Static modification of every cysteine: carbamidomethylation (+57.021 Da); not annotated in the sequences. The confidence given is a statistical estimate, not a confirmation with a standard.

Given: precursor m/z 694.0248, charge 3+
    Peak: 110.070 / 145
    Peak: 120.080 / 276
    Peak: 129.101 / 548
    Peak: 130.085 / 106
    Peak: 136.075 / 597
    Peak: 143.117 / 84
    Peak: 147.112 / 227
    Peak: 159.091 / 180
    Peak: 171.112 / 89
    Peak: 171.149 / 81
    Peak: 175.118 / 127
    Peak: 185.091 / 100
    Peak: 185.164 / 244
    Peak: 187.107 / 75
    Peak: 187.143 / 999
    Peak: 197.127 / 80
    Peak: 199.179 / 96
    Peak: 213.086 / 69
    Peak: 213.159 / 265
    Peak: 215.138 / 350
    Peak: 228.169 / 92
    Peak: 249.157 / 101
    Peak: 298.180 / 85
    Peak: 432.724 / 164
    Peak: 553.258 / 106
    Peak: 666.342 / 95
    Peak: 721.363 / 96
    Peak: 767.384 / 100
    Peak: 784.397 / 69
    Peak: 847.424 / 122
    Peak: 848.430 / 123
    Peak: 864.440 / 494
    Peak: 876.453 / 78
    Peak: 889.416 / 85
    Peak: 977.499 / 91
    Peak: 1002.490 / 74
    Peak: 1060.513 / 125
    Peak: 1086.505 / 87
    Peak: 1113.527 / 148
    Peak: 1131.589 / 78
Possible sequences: {"TIATWKEGDTLPTLNYEK": "90%"}
Mods: none | Calculated mass: 2079.0524 Da | Share of listed intensity explained: 61% | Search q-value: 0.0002 | Order not shown by the fragments: T1-I2, A3-T4, W5-D9, T10-L11, N15-E17
Identified fragments:
* 129.101 = y1-H2O
* 130.085 = y1-NH3
* 136.075 = immonium Y
* 147.112 = y1
* 159.091 = immonium W
* 187.143 = a2
* 197.127 = b2-H2O
* 215.138 = b2
* 432.724 = y7^2
* 553.258 = y4
* 666.342 = y5
* 767.384 = y6
* 847.424 = y14^2
* 864.440 = y7
* 1002.490 = b9
* 1086.505 = b10-NH3

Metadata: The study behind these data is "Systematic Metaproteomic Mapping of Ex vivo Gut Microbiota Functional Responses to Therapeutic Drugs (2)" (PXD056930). Recorded for this sample: organism: human gut metagenome; material: feces (ex vivo cultured gut microbiota). Digested with trypsin. Mass spectrometer Orbitrap Exploris 480, fragmentation HCD.